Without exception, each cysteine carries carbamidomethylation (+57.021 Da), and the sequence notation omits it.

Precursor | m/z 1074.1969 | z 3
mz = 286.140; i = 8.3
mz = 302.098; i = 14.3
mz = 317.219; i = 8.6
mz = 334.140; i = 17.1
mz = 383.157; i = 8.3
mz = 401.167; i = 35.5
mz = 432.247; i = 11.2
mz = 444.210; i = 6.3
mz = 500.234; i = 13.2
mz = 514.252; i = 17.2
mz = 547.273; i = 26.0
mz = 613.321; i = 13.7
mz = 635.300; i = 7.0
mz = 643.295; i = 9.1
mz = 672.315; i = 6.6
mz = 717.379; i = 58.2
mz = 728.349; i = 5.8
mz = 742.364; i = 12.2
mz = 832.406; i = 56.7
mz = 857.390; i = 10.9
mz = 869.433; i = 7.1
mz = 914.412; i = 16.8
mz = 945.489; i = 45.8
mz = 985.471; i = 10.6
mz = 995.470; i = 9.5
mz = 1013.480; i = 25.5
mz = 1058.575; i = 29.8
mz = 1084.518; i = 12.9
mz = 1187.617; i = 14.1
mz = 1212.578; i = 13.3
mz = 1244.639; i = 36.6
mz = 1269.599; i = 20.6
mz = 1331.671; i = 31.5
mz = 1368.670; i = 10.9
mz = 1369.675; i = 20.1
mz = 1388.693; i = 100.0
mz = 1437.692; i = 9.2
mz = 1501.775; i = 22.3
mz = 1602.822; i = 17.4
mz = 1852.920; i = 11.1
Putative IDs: {"VDGEVLEDGVAQGVSYTIGSGELLDGIDDAVK": 0.99}
Chemical formula: C138H222N34O54; Precursor error: +0.6 ppm; Intensity explained: 87%; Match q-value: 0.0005; Protein: Trigger factor (tig, A0ABY3ZBJ6); Position in protein: 173-204
Marked peaks:
y3	317.219
y4	432.247
y5	547.273
y7	717.379
y8	832.406
y9	945.489
y10	1058.575
y11	1187.617
y12	1244.639
y13	1331.671
y14	1388.693
y15	1501.775
y16	1602.822
y18	1852.920
b4	401.167
b5	500.234
b6	613.321
b7	742.364
b8	857.390
b9	914.412
b10	1013.480
b11	1084.518
b12	1212.578
b13	1269.599
b14	1368.670
b4-H2O	383.157
b10-H2O	995.470
b15-H2O	1437.692
int(GEV)	286.140
int(DGE)	302.098

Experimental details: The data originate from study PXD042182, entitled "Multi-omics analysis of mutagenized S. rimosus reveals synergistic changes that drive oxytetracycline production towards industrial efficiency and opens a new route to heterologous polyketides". The sample is from Streptomyces rimosus subsp. rimosus. The sample: material: cells. Cleaved with trypsin. Recorded on Q Exactive HF. Processing: isotope clusters collapsed and converted to charge 1; other peaks left as measured.